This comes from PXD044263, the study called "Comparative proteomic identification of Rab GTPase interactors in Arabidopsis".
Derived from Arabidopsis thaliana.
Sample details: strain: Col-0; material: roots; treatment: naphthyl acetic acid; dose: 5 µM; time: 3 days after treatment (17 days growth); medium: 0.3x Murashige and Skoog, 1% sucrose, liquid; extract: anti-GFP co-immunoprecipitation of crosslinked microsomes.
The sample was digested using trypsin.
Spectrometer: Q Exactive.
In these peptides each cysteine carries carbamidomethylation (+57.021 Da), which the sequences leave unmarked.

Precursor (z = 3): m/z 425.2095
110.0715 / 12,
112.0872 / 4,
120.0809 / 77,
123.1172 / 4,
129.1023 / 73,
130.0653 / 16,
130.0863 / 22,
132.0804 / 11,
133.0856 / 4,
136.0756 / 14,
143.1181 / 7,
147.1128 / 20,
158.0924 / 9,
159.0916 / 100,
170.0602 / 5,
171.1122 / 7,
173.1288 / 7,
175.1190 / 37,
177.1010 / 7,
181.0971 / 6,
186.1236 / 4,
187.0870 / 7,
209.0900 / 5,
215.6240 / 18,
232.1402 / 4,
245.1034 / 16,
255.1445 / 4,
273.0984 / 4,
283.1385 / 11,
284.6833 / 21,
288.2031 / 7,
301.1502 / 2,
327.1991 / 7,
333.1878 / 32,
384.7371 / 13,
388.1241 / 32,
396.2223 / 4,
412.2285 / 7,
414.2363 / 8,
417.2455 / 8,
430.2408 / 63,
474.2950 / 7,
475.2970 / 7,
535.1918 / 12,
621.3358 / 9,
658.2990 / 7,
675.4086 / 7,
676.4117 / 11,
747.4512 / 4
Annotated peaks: y1 at 175.1190, y2 at 232.1402, y3 at 333.1878, y4 at 430.2408, y4²⁺ at 215.6240, b3 at 301.1502, b4 at 414.2363, b6 at 658.2990, y1-NH3 at 158.0924, y4-H2O at 412.2285, b3-H2O at 283.1385, b4-H2O at 396.2223, Imm-R-NH3 at 112.0872, Imm-W at 159.0916
Candidate sequences:
1. DGKIEDWPTGR (0.99)
Mods: none; Molecular formula: C55H84N16O19; Monoisotopic mass: 1272.6099 Da; Precursor error: -2.5 ppm; Bonds covered: 7 of 10; Order not fixed by the main ion series: D1-K3, E5-D6